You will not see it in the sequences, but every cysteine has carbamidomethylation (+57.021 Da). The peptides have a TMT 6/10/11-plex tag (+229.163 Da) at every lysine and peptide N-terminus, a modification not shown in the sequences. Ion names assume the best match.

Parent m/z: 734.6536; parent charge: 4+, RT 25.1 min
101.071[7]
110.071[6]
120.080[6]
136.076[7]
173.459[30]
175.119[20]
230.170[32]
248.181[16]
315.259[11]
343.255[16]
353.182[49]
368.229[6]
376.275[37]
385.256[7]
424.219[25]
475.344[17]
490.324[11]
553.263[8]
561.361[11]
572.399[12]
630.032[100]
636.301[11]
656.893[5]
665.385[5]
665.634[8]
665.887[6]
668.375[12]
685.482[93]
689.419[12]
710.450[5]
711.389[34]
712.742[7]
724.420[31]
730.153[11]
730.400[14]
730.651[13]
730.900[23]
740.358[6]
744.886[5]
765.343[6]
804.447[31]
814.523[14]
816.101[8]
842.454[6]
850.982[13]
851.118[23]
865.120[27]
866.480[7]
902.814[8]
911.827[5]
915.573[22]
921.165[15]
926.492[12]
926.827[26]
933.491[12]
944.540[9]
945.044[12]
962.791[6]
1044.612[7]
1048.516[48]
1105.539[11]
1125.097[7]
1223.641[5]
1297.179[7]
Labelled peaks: y1 +R = 175.119, y3 +PL = 385.256, y10²⁺ = 724.420, y14²⁺ = 944.540, y14³⁺ = 630.032, y15³⁺ +N[Deamidated] = 668.375, y16³⁺ +E = 711.389, y19²⁺ +AQD = 1223.641, y19³⁺ = 816.101, y20²⁺ +F = 1297.179, y20³⁺ = 865.120, b1 +I = 343.255, b2 +F = 490.324, b3 +A = 561.361, b4 +Q = 689.419, b5 +D = 804.447, b6 +E = 933.491, b7 +N[Deamidated] = 1048.516, b8 +G = 1105.539, b11²⁺ +INR = 744.886, b18³⁺ = 851.118, b20³⁺ +PL = 921.165, y3-NH3 = 368.229, y12-NH3²⁺ = 850.982, a1 = 315.259, precursor-H2O⁴⁺ = 730.153, precursor-NH3⁴⁺ = 730.400, imm Q = 101.071, imm F = 120.080, imm Y = 136.076, whole tag = 230.170, precursor-NH3⁴⁺ M+1 = 730.651, precursor-NH3⁴⁺ M+2 = 730.900, y14²⁺ M+1 = 945.044
Proposed sequence: IFAQDEN[Deamidated]GINRPVCSYVKPLR (98%)
Modified residues: deamidation on N7; Calculated mass: 2934.5791 Da; Precursor mass error: +2.1 ppm; Cleavages seen: 11 of 20; Neutral mass: 2934.585 Da; Order not fixed by the main ion series: I9-R11, P12-K18, P19-L20

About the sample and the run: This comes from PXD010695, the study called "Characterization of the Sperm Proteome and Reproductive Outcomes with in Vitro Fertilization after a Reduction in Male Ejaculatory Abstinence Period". The sample was taken from Homo sapiens. Sample details: material: sperm from semen; clinical group: normal. Enzyme used for proteolysis: trypsin. Instrument: Orbitrap Fusion, HCD.